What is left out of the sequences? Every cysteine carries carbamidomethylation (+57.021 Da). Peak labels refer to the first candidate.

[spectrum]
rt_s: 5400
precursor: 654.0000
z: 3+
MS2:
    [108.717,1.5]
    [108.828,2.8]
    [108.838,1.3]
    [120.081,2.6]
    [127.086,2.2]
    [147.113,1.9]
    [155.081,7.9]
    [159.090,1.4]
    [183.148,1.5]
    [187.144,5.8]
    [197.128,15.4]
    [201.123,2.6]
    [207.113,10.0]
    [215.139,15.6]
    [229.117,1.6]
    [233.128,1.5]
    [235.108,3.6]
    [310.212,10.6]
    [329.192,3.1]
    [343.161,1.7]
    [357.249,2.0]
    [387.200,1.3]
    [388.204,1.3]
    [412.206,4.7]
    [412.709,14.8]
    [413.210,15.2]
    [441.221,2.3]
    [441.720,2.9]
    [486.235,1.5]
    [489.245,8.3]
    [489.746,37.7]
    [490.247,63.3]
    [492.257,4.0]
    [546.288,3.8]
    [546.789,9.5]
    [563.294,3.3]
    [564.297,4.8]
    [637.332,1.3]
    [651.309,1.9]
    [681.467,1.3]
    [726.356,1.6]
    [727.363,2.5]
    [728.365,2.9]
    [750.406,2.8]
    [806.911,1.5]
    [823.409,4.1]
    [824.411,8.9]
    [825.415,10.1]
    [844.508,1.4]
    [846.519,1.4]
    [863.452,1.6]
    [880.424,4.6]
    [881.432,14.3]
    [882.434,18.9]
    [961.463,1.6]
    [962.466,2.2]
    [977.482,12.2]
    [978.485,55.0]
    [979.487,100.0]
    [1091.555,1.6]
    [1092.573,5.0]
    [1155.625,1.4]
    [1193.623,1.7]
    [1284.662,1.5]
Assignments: {"120.081": "imm. F", "147.113": "y1", "207.113": "a2", "235.108": "b2", "357.249": "y3", "681.467": "y6", "806.911": "y14++", "863.452": "y15++", "1155.625": "y10", "1284.662": "y11"}
Hits:
1. SFLNDVEEEESPVKPLK | 0.60

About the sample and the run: Digestion: trypsin. Fragment ions were generated by HCD.